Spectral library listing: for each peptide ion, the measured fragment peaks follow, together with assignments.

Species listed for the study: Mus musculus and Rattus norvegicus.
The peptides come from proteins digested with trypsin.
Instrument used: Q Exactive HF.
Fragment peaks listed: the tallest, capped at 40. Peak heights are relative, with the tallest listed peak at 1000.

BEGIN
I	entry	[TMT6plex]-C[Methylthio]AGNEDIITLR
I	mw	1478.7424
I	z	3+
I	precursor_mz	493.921
# mz  rel_int  annotation
120.080  141
136.075  96
173.149  119
198.075  133
230.168  1000  whole tag
232.453  130
376.273  517
379.164  177  b(1)
389.248  210  y(3)
450.200  190  b(2)
502.333  577  y(4)
621.264  188  b(4)
END
ID confidence: firm